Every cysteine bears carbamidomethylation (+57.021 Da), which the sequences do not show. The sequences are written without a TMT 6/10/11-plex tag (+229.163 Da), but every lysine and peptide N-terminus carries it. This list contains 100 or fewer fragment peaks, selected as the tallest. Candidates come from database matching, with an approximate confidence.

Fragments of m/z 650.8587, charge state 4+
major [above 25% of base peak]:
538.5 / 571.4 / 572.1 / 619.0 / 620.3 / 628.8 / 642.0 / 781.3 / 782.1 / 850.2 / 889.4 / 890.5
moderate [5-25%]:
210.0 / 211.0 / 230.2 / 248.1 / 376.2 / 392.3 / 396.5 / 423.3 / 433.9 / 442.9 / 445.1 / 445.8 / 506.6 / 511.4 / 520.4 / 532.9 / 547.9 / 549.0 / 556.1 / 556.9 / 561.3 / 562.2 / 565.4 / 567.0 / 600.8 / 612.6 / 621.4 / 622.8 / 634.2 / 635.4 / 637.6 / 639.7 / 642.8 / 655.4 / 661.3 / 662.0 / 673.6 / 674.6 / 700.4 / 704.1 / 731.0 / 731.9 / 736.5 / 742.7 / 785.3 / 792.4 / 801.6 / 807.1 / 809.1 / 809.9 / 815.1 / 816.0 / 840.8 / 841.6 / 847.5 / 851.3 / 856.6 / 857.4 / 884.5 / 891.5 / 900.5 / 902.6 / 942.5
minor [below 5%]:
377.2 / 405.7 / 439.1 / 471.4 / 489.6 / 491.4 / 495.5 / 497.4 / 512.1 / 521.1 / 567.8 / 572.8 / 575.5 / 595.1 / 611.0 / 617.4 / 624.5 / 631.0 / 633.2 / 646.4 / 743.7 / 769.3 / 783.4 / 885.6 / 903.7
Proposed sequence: QLTQTTHTDKVPGDEDK 0.99
Molecular formula: C103[13C]12H189N26[15N]3O38
Calculated mass: 2599.4062 Da
Backbone bonds with an ion: 13 of 16
Protein: Proliferation marker protein Ki-67 (MKI67, P46013)
Taxon: Homo sapiens
Neutral mass: 2599.406 Da
Order not fixed by the main ion series: Q1-L2, T3-Q4, G13-D14
Peak identities: 376.2 y1, 377.2 y1 M+1, 471.4 b2, 491.4 y2, 520.4 b7 2+, 538.5 b10 3+, 620.3 y3, 621.4 y3 M+1, 673.6 y8 2+, 700.4 b4, 731.0 y9 2+, 781.3 y10 2+, 792.4 y5, 850.2 y11 2+, 856.6 b11 2+, 884.5 b6-H2O, 889.4 y6, 890.5 y6 M+1, 900.5 y12 2+, 902.6 b6, 903.7 b6 M+1

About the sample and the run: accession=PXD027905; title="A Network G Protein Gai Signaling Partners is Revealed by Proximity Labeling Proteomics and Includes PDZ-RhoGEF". Sample origin: Homo sapiens. The enzyme used for digestion was trypsin. Run on Orbitrap Fusion, fragmented with CID. Low-resolution MS/MS; allow 0.5 m/z on fragment masses.